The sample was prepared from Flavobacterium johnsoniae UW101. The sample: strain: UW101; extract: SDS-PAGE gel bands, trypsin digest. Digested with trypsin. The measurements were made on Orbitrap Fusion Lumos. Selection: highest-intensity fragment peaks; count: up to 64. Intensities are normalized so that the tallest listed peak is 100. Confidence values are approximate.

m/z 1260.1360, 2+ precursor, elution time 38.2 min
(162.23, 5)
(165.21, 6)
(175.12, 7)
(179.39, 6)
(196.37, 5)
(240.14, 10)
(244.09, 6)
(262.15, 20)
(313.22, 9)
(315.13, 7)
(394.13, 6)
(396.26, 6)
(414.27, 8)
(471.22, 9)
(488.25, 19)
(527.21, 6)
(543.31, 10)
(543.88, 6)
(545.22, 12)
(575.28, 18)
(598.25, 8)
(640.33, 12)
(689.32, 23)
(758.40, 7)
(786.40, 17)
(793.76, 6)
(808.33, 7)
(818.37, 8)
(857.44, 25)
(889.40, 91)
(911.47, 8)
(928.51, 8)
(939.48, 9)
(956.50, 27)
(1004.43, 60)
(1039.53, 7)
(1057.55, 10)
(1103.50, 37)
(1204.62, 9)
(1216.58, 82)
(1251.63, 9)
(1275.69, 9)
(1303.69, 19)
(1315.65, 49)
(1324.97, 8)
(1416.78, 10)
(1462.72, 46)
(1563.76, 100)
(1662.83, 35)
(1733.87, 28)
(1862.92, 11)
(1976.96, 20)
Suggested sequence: KLATENEAVTFVLVDAENSPESR, firm
Modifications: none; Precursor error: +0.9 ppm; Intensity explained: 89%; Source protein: Thioredoxin domain protein (Fjoh_2116, A5FI27); Taxon: Flavobacterium johnsoniae
Fragment ions: 1563.76 = y(14), 889.40 = y(8), 1216.58 = y(11), 1004.43 = y(9), 1315.65 = y(12), 1462.72 = y(13), 1103.50 = y(10), 1662.83 = y(15), 1733.87 = y(16), 956.50 = b(9), 857.44 = b(8), 689.32 = y(6), 262.15 = y(2), 1976.96 = y(18), 1303.69 = b(12), 488.25 = y(4), 575.28 = y(5), 786.40 = b(7), 640.33 = b(6)-17, 1862.92 = y(17), 543.31 = b(5), 1416.78 = b(13), 1057.55 = b(10), 471.22 = y(4)-17, 1251.63 = prec-17^2, 939.48 = b(9)-17, 313.22 = b(3), 1204.62 = b(11), 1275.69 = a(12), 818.37 = y(7), 414.27 = b(4), 928.51 = a(9), 1039.53 = b(10)-18, 175.12 = y(1), 315.13 = NEA internal, 396.26 = b(4)-18, 244.09 = EN internal